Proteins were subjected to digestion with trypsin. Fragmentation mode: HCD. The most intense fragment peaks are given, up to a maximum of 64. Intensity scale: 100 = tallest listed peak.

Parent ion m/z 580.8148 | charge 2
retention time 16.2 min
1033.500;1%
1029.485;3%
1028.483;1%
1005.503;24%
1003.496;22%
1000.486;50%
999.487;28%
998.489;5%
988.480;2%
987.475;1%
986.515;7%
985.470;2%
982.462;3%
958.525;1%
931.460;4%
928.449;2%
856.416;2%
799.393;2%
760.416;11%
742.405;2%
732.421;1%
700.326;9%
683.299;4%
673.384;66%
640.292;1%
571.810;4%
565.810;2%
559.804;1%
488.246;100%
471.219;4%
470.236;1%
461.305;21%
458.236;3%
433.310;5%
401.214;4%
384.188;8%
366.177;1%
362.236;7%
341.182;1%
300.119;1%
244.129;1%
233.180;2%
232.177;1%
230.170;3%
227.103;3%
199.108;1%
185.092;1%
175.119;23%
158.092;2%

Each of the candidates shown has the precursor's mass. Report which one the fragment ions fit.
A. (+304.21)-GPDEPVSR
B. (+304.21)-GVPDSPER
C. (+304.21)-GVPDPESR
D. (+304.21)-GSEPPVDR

B: (+304.21)-GVPDSPER.

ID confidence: near certain
Assignments:
175.119: y_1
401.214: y_3
488.246: y_4
700.326: y_6
799.393: y_7
362.236: b_1
461.305: b_2
673.384: b_4
760.416: b_5
986.515: b_7
158.092: y_1-NH3
384.188: y_3-NH3
470.236: y_4-H2O
471.219: y_4-NH3
683.299: y_6-NH3
742.405: b_5-H2O
433.310: a_2
732.421: a_5
571.810: precursor-H2O^2+
185.092: internal SP
199.108: internal PE-CO
227.103: internal PE
300.119: internal PDS